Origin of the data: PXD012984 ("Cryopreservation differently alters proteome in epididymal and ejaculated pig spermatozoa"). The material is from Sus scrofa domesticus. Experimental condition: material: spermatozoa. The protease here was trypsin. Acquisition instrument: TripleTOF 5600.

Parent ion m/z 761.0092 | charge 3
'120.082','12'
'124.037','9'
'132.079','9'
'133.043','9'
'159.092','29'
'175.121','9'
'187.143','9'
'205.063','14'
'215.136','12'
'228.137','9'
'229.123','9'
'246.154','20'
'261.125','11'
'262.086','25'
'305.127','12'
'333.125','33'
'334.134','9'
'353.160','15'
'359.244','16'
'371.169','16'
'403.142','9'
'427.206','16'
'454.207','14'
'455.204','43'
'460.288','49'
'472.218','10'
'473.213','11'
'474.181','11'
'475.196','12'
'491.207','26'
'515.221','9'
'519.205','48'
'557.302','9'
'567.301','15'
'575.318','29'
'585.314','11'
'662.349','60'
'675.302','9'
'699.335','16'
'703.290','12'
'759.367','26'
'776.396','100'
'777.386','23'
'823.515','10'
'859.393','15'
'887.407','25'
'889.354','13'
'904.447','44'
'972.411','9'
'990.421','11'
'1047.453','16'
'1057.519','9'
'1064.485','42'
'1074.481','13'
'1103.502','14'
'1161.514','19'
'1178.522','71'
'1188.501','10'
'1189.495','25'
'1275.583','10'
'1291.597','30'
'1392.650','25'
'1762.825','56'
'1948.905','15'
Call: GM[Oxidation]GAWPSWTLNC[Carbamidomethyl]QNSDTLAR
How sure: 0.99
Other contenders: -
Modified residues: oxidation on M2 and carbamidomethylation on C12 | Chemical formula: C96H145N29O32S2 | Error: +0.3 ppm | Intensity explained: 74% | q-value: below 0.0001 | Protein's organism: Sus scrofa | Stretches of unproven order: G1-M2, P6-S7
Assigned peaks: y7 = 776.396, y10 = 1178.522, y6 = 662.349, y15 = 1762.825, y4 = 460.288, b5 = 519.205, y8 = 904.447, b5-CH4SO = 455.204, y9 = 1064.485, b4 = 333.125, y11 = 1291.597, y5 = 575.318, immonium W = 159.092, a5 = 491.207, y7-NH3 = 759.367, y12 = 1392.650, y8-NH3 = 887.407, b3 = 262.086, y2 = 246.154, y10-NH3 = 1161.514, y3 = 359.244, y9-NH3 = 1047.453, y16 = 1948.905, b2 = 205.063, b10 = 1103.502, b8 = 889.354, b7 = 703.290, a4 = 305.127, b9 = 990.421, int. PSWT = 472.218, y5-H2O = 557.302, immonium C(cam) = 133.043, y1 = 175.121, int. NC[Carbamidomethyl]Q = 403.142, b9-H2O = 972.411, int. LN = 228.137